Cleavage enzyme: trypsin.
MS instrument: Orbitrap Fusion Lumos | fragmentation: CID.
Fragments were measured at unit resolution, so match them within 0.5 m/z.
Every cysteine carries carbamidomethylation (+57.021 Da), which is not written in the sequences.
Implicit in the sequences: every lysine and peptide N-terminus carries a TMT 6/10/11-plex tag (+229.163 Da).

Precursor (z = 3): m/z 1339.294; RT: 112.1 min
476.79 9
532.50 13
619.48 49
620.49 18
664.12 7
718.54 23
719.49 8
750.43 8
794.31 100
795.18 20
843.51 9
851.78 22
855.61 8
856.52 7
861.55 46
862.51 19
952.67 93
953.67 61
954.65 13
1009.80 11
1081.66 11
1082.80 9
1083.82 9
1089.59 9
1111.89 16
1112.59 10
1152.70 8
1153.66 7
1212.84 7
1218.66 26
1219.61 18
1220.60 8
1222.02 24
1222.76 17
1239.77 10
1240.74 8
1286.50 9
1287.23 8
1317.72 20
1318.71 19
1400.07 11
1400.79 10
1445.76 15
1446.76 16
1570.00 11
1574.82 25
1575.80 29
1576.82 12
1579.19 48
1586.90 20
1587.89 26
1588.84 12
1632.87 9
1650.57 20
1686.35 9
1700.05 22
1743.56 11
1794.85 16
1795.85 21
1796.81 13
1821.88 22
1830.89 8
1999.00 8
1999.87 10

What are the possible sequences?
{"QGSGSSQPMEVQEGYGFGSGDDPYSSAEPHVSGVK": "99%"}

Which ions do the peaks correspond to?
- y7^2+, 476.79
- y3, 532.50
- y4, 619.48
- y4 isotope, 620.49
- y11^2+, 664.12
- y5, 718.54
- y5 isotope, 719.49
- y13^2+, 794.31
- b7-H2O, 843.51
- y14^2+ or y23-H2O^3+, 851.78
- y6, 855.61
- b7, 861.55
- b7 isotope, 862.51
- y7, 952.67
- y7 isotope, 953.67
- y18^2+, 1009.80
- y8, 1081.66
- y8 isotope, 1082.80
- b9, 1089.59
- y20^2+, 1111.89
- y9, 1152.70
- y22-H2O^2+, 1212.84
- b10, 1218.66
- b10 isotope, 1219.61
- y22^2+, 1222.02
- y10-NH3, 1222.76
- y10, 1239.77
- y10 isotope, 1240.74
- y23^2+, 1286.50
- b11, 1317.72
- b11 isotope, 1318.71
- y25^2+, 1400.07
- b12, 1445.76
- b12 isotope, 1446.76
- b13, 1574.82
- b13 isotope, 1575.80
- y13, 1586.90
- b15, 1794.85
- b15 isotope, 1795.85
- b17, 1999.00
- b17 isotope, 1999.87

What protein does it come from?
Transcription intermediary factor 1-beta (TRIM28, Q13263), residues 435 to 469.

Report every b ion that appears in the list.
b7, b9, b10, b11, b12, b13, b15 and b17.

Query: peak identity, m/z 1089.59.
The ion b9 gives the peak at m/z 1089.59; it corresponds to the first 9 residues (QGSGSSQPM), charge 1+.